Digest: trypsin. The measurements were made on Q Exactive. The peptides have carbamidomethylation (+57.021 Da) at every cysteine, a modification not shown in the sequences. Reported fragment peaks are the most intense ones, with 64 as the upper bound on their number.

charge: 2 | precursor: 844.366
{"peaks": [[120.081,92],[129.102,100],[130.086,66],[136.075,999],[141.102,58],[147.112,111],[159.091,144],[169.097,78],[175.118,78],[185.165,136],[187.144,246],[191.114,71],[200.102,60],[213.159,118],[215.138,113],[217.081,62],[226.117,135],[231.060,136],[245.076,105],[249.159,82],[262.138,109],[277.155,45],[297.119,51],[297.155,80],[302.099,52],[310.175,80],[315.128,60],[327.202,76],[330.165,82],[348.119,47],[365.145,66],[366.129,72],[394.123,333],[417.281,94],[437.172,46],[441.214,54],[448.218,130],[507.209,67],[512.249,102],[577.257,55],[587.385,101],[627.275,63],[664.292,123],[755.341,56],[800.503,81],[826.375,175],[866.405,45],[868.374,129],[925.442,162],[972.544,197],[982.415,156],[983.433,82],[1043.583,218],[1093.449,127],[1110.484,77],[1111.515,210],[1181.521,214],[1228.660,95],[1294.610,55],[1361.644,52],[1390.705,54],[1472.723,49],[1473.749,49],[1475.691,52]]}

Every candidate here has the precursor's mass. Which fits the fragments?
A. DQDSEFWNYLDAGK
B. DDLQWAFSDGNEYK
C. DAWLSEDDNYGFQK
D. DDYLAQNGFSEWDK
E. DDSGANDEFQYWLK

The answer is DDYLAQNGFSEWDK, option D. Matching b and y ions: 1 for A, 3 for B, 1 for C, 13 for D and 2 for E.

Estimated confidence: confident, 99%
Explained peaks:
ion	m/z
y1	147.112
y2	262.138
y3	448.218
y4	577.257
y5	664.292
y7	868.374
y8	982.415
y9	1110.484
y10	1181.521
y11	1294.610
b2	231.060
b3	394.123
b4	507.209
y1-H2O	129.102
y1-NH3	130.086
b10-H2O	1093.449
a3	366.129
internal AQ	200.102
internal SE	217.081
internal YL-CO	249.159
internal YL	277.155
immonium F	120.081
immonium Y	136.075
immonium W	159.091
Another precursor seems to contribute: VLNSYWVAQDAMYK, 2+, precursor 844.41. Ions: b2 213.159, y2 310.175, b3 327.202, y3 441.214, y4 512.249, y5 627.275, y6 755.341, y7 826.375, y8 925.442, y9 1111.515